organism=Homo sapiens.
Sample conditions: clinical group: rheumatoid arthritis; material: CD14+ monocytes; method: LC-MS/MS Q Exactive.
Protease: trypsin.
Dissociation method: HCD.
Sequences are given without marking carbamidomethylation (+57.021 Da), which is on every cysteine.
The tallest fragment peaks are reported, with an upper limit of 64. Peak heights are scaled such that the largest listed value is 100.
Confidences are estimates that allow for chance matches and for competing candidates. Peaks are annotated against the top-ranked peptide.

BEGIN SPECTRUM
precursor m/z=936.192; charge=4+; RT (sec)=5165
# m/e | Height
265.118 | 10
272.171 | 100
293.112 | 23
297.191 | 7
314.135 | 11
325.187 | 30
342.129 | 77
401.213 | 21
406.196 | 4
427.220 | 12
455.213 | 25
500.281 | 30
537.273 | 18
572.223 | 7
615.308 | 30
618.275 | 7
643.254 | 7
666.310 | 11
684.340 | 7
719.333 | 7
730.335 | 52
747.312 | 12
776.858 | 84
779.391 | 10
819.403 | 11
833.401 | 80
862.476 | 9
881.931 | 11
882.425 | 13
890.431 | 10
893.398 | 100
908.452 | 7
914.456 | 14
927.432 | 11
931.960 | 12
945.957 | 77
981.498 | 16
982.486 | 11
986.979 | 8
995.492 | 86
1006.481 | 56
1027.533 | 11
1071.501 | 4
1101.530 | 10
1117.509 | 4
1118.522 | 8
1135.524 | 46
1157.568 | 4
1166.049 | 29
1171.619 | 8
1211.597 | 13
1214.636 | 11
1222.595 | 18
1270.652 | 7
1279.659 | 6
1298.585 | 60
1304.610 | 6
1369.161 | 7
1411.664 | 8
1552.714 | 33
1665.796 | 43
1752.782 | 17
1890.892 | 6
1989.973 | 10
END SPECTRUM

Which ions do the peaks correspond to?
893.398 = y7, 272.171 = y2, 995.492 = b18++, 776.858 = b14++, 833.401 = b15++, 945.957 = b17++, 342.129 = internal PED, 1298.585 = y10, 1006.481 = y8, 730.335 = y6, 1135.524 = y9, 1665.796 = b15, 1552.714 = b14, 325.187 = internal PQV, 615.308 = y5, 500.281 = y4, 1166.049 = b21++, 455.213 = b9-H2O++, 293.112 = internal YE, 401.213 = y3, 537.273 = b6, 1222.595 = b22++, 1752.782 = y14, 882.425 = b16++ iso1, 1211.597 = b11, 666.310 = internal PQVPDE, 881.931 = b16++, 927.432 = b9, 1101.530 = b20++, 1989.973 = b18, 265.118 = internal YE-CO, 986.979 = b18-NH3++, 1411.664 = y11, 618.275 = internal PDEIY, 684.340 = b7, 1890.892 = b17, 406.196 = internal EIY, 1117.509 = y9-H2O

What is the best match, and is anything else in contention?
SAAGLHFQDRQPEDIPQVPDEIYELYDDVEPR
Match probability: 0.99
Close rivals: none

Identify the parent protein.
PML-RARA-regulated adapter molecule 1 (PRAM1, Q96QH2), residues 484 to 515.

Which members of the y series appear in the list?
y2, y3, y4, y5, y6, y7, y8, y9, y10, y11 and y14.

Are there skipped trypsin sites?
Missed cleavages: 1; C-terminal to R10.

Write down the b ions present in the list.
b6, b7, b9, b11, b14, b15, b16, b17, b18, b20, b21 and b22.